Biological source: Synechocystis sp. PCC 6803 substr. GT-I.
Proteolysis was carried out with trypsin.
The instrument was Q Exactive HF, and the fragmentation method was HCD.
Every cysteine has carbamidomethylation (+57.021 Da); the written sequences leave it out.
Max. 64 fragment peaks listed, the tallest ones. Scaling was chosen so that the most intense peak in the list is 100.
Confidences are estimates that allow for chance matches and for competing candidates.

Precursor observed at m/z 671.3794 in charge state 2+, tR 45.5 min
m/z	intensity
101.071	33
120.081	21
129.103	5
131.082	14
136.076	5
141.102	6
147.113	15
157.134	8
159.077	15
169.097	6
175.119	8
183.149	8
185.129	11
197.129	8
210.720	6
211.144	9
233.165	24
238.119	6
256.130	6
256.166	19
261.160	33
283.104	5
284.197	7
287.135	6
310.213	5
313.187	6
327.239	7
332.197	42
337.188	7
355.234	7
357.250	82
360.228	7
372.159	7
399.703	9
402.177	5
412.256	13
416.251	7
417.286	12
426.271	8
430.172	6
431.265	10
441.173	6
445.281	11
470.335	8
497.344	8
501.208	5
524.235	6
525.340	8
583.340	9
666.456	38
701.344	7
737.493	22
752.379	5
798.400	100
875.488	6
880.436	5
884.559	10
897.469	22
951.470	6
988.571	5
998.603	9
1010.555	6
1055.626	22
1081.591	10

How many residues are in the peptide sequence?
It has 13 residues.

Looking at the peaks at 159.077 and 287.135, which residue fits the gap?
The residue mass of glutamine (Q) is 128.059, which matches the gap of 128.058.

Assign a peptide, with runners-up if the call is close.
SAQGNFAPVIPLK
Reliability: 99%

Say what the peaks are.
101.071: imm. Q
120.081: imm. F
129.103: y1-H2O
131.082: a2
147.113: y1
159.077: b2
287.135: b3
310.213: internal PVI
357.250: y3
441.173: b5-NH3
470.335: y4
666.456: y6
737.493: y7
884.559: y8
998.603: y9
1055.626: y10

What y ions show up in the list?
y1, y3, y4, y6, y7, y8, y9 and y10.